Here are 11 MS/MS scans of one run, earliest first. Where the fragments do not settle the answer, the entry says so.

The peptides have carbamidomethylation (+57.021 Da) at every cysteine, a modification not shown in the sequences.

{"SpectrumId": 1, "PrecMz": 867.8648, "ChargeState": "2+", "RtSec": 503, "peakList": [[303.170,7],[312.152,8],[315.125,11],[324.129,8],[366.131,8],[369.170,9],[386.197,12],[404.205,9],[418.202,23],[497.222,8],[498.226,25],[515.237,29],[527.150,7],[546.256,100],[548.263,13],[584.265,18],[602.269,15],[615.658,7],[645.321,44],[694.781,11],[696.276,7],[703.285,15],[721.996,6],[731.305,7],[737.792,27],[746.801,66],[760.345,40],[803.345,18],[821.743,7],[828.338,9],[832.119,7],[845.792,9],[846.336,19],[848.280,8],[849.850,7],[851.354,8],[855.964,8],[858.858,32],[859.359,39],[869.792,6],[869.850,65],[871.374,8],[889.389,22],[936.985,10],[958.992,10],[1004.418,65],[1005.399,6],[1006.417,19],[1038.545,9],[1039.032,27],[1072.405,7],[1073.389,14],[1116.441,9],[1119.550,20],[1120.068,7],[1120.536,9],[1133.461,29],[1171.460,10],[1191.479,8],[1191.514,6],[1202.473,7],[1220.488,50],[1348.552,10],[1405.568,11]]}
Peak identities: 418.202 = y3 +NER, 546.256 = y4 +Q, 645.321 = y5 +V, 760.345 = y6 +D, 889.389 = y7 +E, 1004.418 = y8 +D, 1133.461 = y9 +E, 1220.488 = y10 +S, 1348.552 = y11 +Q, 1405.568 = y12 +G, 703.285 = y12++, 746.801 = y13++ +S, 803.345 = y14++ +L, 515.237 = b5, 602.269 = b6 +S, 731.305 = b7 +E, 846.336 = b8 +D, 871.374 = y7-H2O, 1116.441 = y9-NH3, 1202.473 = y10-H2O, 694.781 = y12-NH3++, 737.792 = y13-H2O++, 312.152 = b3-H2O, 369.170 = b4-H2O, 497.222 = b5-H2O, 584.265 = b6-H2O, 828.338 = b8-H2O, 1072.405 = b10-H2O, 1073.389 = b10-NH3, 1171.460 = b11-H2O, 858.858 = precursor-H2O++, 859.359 = precursor-NH3++, 386.197 = int LSGQ
Top candidate: ELSGQSEDEDVQNER
Confidence: very high, 99%
Chemical formula: C67H107N21O33 | Calculated monoisotopic mass: 1733.7340 Da | Matched intensity: 68% | Residues whose order the peaks leave open: N13-R15

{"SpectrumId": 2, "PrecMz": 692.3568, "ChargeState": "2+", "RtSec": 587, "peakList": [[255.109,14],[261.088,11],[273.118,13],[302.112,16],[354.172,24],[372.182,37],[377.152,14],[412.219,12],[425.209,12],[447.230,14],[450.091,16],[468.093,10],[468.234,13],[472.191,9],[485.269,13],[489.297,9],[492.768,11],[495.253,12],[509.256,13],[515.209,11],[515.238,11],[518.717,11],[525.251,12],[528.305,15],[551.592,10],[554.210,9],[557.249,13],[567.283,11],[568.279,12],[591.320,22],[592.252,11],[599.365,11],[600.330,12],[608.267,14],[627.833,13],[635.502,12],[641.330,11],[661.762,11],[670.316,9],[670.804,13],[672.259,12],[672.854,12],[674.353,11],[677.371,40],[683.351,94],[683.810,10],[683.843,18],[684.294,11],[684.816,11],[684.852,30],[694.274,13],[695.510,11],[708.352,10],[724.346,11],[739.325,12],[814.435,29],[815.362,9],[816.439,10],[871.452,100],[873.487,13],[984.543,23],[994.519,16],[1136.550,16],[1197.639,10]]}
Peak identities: 489.297 = y5, 677.371 = y7 +ST, 814.435 = y8 +H, 871.452 = y9 +G, 984.543 = y10 +L, 492.768 = y10++, 1197.639 = y12 +NV, 627.833 = y13++ +G, 354.172 = b7++, 1136.550 = b12, 495.253 = b5-H2O, 273.118 = a3, 683.351 = precursor-H2O++, 683.843 = precursor-NH3++
Top candidate: EGNVLGHSTIAGTK
Confidence: very high, 99%
Chemical formula: C58H98N18O21 | Calculated monoisotopic mass: 1382.7154 Da | Matched intensity: 39% | Residues whose order the peaks leave open: N3-V4, S8-T9, I10-G12, T13-K14

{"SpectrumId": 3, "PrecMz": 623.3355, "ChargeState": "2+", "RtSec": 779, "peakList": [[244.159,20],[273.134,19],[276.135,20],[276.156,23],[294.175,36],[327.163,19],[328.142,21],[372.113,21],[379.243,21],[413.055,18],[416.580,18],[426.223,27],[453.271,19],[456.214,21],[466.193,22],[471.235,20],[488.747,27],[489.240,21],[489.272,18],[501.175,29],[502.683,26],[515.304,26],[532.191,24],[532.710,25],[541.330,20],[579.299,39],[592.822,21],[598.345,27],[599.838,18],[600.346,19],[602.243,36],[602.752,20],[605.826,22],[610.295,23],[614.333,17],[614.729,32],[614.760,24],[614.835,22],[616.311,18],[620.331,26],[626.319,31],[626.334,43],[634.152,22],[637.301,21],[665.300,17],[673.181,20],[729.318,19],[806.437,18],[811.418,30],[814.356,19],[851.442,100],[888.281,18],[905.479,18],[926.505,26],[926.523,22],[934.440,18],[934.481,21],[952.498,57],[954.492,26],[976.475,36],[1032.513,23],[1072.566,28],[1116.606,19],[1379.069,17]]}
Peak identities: 294.175 = y2 +FK, 620.331 = y6, 976.475 = y9 +PVC, 488.747 = y9++, 626.334 = b5, 851.442 = b8 +PAG, 426.223 = b8++, 934.481 = b9-H2O, 614.333 = precursor-H2O++, 327.163 = int PAGT, 614.835 = precursor-H2O++ M+1
Top candidate: LRPVCPAGTFK
Confidence: high, 90%
Chemical formula: C56H92N16O14S | Calculated monoisotopic mass: 1244.6700 Da | Matched intensity: 23% | Residues whose order the peaks leave open: L1-R2, P3-C5, P6-G8, F10-K11

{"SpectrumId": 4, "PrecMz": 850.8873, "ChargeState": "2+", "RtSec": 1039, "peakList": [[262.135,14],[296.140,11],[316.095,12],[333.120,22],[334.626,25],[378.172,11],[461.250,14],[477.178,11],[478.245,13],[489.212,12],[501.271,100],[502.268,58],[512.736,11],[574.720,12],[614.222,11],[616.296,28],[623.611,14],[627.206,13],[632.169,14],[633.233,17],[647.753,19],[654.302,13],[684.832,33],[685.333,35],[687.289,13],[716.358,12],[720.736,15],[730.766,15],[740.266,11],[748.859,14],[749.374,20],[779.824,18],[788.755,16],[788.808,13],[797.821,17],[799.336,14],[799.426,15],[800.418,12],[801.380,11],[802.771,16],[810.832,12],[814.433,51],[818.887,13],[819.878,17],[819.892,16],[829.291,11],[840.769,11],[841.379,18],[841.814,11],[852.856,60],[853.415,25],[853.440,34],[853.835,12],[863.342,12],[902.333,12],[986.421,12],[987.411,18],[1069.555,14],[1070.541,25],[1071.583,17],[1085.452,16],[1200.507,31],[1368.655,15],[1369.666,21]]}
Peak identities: 501.271 = y4, 616.296 = y5 +D, 814.433 = y7 +VV, 1069.555 = y10 +PSA, 1368.655 = y13 +PSD, 684.832 = y13++, 748.859 = y14++ +Q, 333.120 = b3 +M(+15.99)GQ, 986.421 = b10, 1200.507 = b12 +VD, 478.245 = y9-NH3++, 316.095 = b3-NH3, 614.222 = b6-H2O, 818.887 = precursor-CH4SO++, 685.333 = y13++ M+1, 1369.666 = y13 M+1
Top candidate: M(+15.99)GQPSDPSAVVDPQTR
Confidence: high, 90%
Chemical formula: C69H113N21O27S | Calculated monoisotopic mass: 1699.7835 Da | Matched intensity: 34% | Residues whose order the peaks leave open: M1-G2, P4-D6, P7-A9, P13-R16

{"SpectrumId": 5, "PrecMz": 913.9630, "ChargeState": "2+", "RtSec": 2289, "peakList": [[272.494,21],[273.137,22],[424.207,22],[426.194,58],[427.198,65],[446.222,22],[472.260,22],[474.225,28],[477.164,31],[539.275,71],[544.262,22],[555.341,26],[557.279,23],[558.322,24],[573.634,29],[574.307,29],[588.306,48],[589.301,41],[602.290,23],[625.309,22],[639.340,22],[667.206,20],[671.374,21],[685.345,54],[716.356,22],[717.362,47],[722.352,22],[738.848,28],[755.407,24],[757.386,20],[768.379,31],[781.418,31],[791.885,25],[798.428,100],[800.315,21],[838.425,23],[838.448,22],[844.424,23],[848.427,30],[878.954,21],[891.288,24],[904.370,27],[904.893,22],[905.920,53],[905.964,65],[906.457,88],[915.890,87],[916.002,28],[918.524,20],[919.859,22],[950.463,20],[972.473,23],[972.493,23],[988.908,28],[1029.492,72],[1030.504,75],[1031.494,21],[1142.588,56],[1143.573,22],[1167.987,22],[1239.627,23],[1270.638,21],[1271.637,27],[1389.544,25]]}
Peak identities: 588.306 = y5, 716.356 = y6 +Q, 844.424 = y7 +Q, 972.493 = y8 +Q, 1029.492 = y9 +G, 1142.588 = y10 +L, 1270.638 = y11 +Q, 557.279 = b5, 685.345 = b6 +Q, 798.428 = b7 +L, 1239.627 = b11, 426.194 = b4-H2O, 539.275 = b5-H2O, 781.418 = b7-NH3, 838.425 = b8-NH3, 1030.504 = y9 M+1, 1271.637 = y11 M+1
Top candidate: DQLSLQLGQQQGDLQR
Confidence: high, 90%
Chemical formula: C75H127N25O28 | Calculated monoisotopic mass: 1825.9282 Da | Matched intensity: 35% | Residues whose order the peaks leave open: D1-L5, G12-R16

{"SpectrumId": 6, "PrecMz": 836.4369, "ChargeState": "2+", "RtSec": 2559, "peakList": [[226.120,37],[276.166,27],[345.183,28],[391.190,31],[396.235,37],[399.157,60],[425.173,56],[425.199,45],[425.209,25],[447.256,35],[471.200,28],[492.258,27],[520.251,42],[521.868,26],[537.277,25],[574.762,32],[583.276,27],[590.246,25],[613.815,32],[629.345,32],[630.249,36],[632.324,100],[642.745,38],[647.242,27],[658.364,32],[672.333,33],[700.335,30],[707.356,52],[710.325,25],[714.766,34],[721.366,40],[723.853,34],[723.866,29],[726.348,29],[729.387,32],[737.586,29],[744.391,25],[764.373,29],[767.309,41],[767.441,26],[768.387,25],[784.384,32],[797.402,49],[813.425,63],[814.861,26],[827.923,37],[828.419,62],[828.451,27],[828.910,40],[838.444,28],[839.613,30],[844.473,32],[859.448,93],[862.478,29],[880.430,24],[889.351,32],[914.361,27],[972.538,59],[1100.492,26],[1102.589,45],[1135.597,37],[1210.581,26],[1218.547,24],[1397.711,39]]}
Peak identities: 447.256 = y4, 632.324 = y6 +NA, 859.448 = y8 +NL, 972.538 = y9 +I, 1135.597 = y10 +Y, 276.166 = b2 +KF, 537.277 = b4 +FN, 700.335 = b5 +Y, 813.425 = b6 +I, 520.251 = b4-NH3, 827.923 = precursor-NH3++, 391.190 = int NYI, 425.173 = int FNY, 828.419 = precursor-NH3++ M+1
Top candidate: KFFNYINLNAVSNK
Confidence: high, 90%
Chemical formula: C78H118N20O21 | Calculated monoisotopic mass: 1670.8780 Da | Matched intensity: 30% | Residues whose order the peaks leave open: K1-F2, F3-N4, N7-L8, N9-A10, V11-K14

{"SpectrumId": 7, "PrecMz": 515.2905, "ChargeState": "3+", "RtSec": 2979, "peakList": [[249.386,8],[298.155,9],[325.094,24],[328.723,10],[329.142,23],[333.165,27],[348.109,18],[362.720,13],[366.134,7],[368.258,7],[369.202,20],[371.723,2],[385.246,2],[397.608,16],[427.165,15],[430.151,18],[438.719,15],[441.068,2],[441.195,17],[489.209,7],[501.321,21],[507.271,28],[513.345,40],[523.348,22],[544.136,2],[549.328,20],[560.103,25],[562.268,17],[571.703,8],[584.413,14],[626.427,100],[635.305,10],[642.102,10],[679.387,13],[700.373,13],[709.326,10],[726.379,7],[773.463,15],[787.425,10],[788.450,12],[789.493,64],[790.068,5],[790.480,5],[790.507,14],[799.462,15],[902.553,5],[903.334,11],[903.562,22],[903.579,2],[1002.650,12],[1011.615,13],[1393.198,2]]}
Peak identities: 385.246 = y3 +PLR, 513.345 = y4 +K, 626.427 = y5 +L, 789.493 = y6 +Y, 501.321 = y8++ +VL, 430.151 = b4
Top candidate: EANDIVLYLKPLR
Confidence: high, 90%
Chemical formula: C71H118N18O20 | Calculated monoisotopic mass: 1542.8770 Da | Matched intensity: 30% | Residues whose order the peaks leave open: E1-D4, V6-L7, P11-R13

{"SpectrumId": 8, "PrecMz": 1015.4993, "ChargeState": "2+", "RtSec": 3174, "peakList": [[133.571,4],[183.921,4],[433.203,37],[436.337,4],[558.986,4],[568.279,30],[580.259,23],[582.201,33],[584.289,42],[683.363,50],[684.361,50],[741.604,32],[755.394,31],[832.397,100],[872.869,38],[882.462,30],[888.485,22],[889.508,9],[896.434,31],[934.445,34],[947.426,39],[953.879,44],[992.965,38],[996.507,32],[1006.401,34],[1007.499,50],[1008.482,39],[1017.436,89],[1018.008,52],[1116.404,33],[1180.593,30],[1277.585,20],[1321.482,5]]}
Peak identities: 832.397 = y7, 683.363 = b6, 882.462 = b8 +AQ, 996.507 = b9 +N, 1180.593 = b11-H2O
Top candidate: NLENLVAQNTTGPVFCPR
Confidence: low, 60%

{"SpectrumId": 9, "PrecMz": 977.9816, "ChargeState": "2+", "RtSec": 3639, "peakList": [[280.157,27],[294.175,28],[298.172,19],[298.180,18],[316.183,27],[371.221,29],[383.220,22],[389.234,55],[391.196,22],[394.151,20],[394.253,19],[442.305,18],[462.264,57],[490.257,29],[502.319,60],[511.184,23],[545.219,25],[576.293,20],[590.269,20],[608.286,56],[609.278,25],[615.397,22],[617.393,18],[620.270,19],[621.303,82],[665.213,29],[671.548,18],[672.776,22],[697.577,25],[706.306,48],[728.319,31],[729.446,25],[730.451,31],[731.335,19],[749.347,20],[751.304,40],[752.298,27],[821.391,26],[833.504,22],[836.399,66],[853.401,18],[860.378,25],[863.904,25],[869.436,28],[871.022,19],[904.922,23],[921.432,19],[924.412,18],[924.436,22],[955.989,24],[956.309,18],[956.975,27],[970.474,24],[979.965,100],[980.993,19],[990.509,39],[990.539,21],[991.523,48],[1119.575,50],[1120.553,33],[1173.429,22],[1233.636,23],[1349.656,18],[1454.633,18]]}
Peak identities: 389.234 = y3 +EIK, 502.319 = y4 +L, 615.397 = y5 +I, 729.446 = y6 +N, 990.539 = y8 +CT, 1119.575 = y9 +E, 921.432 = y15++, 316.183 = b3 +LTT, 608.286 = b5 +YE, 836.399 = b7 +DL, 371.221 = y3-H2O, 298.180 = b3-H2O, 590.269 = b5-H2O
Top candidate: LTTYEDLECTNILEIK
Confidence: very high, 99%
Chemical formula: C85H139N19O31S | Calculated monoisotopic mass: 1953.9605 Da | Matched intensity: 25% | Residues whose order the peaks leave open: Y4-E5, D6-L7, C9-T10, E14-K16

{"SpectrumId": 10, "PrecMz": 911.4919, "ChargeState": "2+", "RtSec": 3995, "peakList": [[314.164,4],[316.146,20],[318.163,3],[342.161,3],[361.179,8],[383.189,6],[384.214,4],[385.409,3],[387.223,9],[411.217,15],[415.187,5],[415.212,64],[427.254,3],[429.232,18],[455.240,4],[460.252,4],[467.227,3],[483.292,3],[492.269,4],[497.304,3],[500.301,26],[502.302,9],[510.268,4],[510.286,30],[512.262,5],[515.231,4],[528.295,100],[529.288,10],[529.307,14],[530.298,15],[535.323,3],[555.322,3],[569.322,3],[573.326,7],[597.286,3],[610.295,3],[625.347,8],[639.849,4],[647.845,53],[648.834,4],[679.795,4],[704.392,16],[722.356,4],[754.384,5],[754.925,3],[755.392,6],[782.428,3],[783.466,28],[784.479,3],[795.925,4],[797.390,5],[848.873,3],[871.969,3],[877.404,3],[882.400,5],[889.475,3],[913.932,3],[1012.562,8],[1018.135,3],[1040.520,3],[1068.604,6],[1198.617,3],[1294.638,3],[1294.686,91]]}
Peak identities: 361.179 = y3 +EGR, 460.252 = y4 +V, 573.326 = y5 +L, 783.466 = y7 +PL, 1068.604 = y10 +GVE, 1294.686 = y12 +PE, 647.845 = y12++, 704.392 = y13++ +L, 316.146 = b3 +TVD, 415.212 = b4 +V, 528.295 = b5 +L, 625.347 = b6 +P, 754.384 = b7 +E, 555.322 = y5-H2O, 510.286 = b5-H2O, 500.301 = a5, 383.189 = int PEGV
Top candidate: TVDVLPEGVEPLLVEGR
Confidence: very high, 99%
Chemical formula: C81H136N20O27 | Calculated monoisotopic mass: 1820.9884 Da | Matched intensity: 67% | Residues whose order the peaks leave open: T1-D3, G8-E10, P11-L12, E15-R17

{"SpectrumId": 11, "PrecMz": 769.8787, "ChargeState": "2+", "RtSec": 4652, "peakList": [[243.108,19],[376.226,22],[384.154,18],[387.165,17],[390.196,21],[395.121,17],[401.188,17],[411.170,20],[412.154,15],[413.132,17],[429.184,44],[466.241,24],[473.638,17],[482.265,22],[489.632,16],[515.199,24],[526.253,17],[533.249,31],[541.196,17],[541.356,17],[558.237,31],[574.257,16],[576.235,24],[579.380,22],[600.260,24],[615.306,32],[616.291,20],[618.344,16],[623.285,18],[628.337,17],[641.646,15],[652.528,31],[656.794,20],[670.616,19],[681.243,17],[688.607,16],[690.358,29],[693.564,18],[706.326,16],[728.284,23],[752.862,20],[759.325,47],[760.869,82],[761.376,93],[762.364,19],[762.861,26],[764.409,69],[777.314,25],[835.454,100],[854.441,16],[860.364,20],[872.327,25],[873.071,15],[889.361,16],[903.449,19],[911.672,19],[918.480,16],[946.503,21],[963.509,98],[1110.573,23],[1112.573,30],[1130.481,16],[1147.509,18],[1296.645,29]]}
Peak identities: 764.409 = y6, 835.454 = y7 +A, 963.509 = y8 +Q, 482.265 = y8++, 1110.573 = y9 +F, 1296.645 = y10 +W, 243.108 = b2 +QN, 429.184 = b3 +W, 946.503 = y8-NH3, 411.170 = b3-H2O, 412.154 = b3-NH3, 558.237 = b4-H2O, 1147.509 = b9-NH3, 401.188 = a3, 760.869 = precursor-H2O++, 761.376 = precursor-NH3++, 390.196 = int FEI, 533.249 = int WFQA
Top candidate: QNWFQAFEILDK
Confidence: high, 90%
Chemical formula: C73H103N17O20 | Calculated monoisotopic mass: 1537.7565 Da | Matched intensity: 44% | Residues whose order the peaks leave open: Q1-N2, F7-K12

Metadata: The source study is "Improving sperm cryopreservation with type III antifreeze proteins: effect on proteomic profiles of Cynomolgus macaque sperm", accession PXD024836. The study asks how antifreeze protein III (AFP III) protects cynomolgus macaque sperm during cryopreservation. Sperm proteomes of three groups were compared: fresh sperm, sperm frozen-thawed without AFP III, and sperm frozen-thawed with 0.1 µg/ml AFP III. Experimental condition: organism: Macaca fascicularis; material: sperm. The protease here was trypsin. Analysis was carried out on timsTOF Pro.